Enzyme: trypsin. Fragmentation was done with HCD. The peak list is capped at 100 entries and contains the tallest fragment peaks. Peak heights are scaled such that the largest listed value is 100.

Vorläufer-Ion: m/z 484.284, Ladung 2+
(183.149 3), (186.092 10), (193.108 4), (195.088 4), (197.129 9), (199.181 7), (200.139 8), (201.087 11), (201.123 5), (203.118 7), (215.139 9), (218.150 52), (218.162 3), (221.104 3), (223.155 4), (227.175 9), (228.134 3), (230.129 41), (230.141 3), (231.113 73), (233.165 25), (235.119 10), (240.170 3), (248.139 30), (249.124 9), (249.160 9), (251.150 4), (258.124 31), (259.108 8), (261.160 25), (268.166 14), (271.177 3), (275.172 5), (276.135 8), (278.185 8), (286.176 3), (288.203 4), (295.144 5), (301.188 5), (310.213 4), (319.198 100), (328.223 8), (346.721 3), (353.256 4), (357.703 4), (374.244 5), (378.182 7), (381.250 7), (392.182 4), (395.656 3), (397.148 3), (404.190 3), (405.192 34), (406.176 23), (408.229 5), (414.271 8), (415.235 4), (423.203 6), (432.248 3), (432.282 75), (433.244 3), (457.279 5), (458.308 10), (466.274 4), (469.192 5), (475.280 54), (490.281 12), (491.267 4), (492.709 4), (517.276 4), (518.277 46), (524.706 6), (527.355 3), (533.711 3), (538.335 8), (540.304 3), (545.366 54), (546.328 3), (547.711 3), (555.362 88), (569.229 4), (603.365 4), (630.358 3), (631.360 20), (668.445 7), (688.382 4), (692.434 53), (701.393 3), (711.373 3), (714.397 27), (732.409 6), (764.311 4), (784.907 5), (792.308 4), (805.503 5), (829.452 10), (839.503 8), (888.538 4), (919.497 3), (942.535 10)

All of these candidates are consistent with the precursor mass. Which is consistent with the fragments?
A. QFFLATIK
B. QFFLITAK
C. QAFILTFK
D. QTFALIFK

Candidate B.

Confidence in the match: 0.99
Peak assignments: {"y3": 319.198, "y4": 432.282, "y5": 545.366, "prec-H2O^2+": 475.280, "y6": 692.434, "y2": 218.150, "b4-H2O": 518.277, "b3-H2O": 405.192, "b2-H2O": 258.124, "a2": 248.139, "int FL-CO": 233.165, "int FL": 261.160, "b3-NH3": 406.176, "b5-H2O": 631.360, "int ITA-H2O": 268.166, "int IT-H2O": 197.129, "int LI": 227.175, "int IT": 215.139, "y7": 839.503, "y2-H2O": 200.139, "b2": 276.135, "b2-NH3": 259.108, "int LIT": 328.223, "y4-H2O": 414.271, "int LI-CO": 199.181, "b6-H2O": 732.409, "b3": 423.203, "y2-NH3": 201.123, "int FFL": 408.229, "int FF": 295.144, "y3-H2O": 301.188, "int FLI": 374.244, "int LIT-H2O": 310.213, "y5-H2O": 527.355, "int ITA": 286.176, "y6^2+": 346.721}